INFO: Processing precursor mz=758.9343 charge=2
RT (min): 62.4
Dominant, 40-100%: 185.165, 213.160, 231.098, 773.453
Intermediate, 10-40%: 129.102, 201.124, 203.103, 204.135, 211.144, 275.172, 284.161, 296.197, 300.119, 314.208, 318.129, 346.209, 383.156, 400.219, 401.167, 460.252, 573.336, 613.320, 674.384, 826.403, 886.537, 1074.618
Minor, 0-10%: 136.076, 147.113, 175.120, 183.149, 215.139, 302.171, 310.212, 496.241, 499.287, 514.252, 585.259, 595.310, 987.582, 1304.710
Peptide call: LVTESTIVTLNAAGK [very high]
Modifications: none | Molecular formula: C66H117N17O23 | Calculated mass: 1515.8508 Da | Precursor mass error: +2.1 ppm | Share of listed intensity explained: 83% | Cleavages seen: 13 of 14 | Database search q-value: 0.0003 | From protein: Large ribosomal subunit protein bL25 (rplY, Q73N16) | Location: 55-69 | Protein's organism: Treponema denticola | Residues whose order the peaks leave open: L1-V2
Ion assignments: 129.102 -> y1-H2O, 147.113 -> y1, 185.165 -> a2, 201.124 -> internal-VT, 203.103 -> internal-TE-CO, 204.135 -> y2, 213.160 -> b2, 215.139 -> internal-TI, 231.098 -> internal-TE, 275.172 -> y3, 284.161 -> internal-STI-H2O, 296.197 -> b3-H2O, 300.119 -> internal-TES-H2O, 302.171 -> internal-STI, 314.208 -> b3, 318.129 -> internal-TES, 346.209 -> y4, 400.219 -> internal-TLNA, 460.252 -> y5, 573.336 -> y6, 613.320 -> b6-H2O, 674.384 -> y7, 773.453 -> y8, 886.537 -> y9, 987.582 -> y10, 1074.618 -> y11, 1304.710 -> y13

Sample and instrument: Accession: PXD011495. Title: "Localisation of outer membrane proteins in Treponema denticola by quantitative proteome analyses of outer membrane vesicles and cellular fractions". The sample was prepared from Treponema denticola ATCC 35405. The sample: strain: ATCC 35405. Protease: trypsin. The peptide ions were fragmented by HCD; the mass spectrometer was Q Exactive.